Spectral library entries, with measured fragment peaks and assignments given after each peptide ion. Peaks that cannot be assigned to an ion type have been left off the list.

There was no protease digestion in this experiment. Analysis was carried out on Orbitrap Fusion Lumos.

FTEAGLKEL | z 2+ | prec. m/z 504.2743
120.0810	98	immonium F
132.1020	9	y1
203.1020	8	int(TE-CO)
221.1280	87	a2
231.0970	12	int(TE)
231.1120	43	b2-H2O
242.1860	8	int(LK)
243.1330	17	y2-H2O
249.1230	40	b2
258.1080	9	int(EAG)
299.2070	7	int(GLK)
360.1540	24	b3-H2O
370.2440	7	int(AGLK)
371.1910	10	int(EAGL)
378.1650	8	b3
389.2380	47	y3
428.2490	14	int(GLKE)
502.3220	8	y4
559.3440	41	y5
601.2950	7	b6-H2O
630.3810	67	y6
741.4130	37	y7-H2O
759.4230	100	y7
842.4600	14	y8-H2O
858.4330	9	b8-H2O
860.4710	73	y8
876.4440	19	b8
Assignment confidence: 99%